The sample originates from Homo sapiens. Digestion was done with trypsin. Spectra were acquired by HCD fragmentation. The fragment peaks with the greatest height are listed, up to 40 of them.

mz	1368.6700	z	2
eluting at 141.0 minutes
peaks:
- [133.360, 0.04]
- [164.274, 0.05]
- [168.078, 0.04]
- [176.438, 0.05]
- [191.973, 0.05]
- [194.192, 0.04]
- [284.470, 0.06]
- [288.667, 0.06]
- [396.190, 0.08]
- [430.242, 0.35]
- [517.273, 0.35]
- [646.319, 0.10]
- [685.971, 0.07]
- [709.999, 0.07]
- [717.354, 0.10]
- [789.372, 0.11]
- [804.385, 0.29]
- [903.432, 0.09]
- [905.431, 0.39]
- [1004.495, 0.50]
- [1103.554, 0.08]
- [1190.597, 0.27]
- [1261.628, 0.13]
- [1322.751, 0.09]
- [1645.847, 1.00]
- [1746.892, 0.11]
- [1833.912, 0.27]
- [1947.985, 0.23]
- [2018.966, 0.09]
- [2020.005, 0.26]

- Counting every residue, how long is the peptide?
  Length: 29 residues.

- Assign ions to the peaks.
  430.242 y4, 517.273 y5, 646.319 y6, 717.354 y7, 804.385 y8, 905.431 y9, 1004.495 y10, 1103.554 y11, 1190.597 y12, 1261.628 y13, 1645.847 y17, 1746.892 y18, 1833.912 y19, 1947.985 y20, 2018.966 y21, 789.372 b9, 903.432 b10, 2020.005 b22

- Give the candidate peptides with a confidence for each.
  GTTATSAQANSTPTSVASVVTSAESPASR
Estimated confidence: very strong, 99%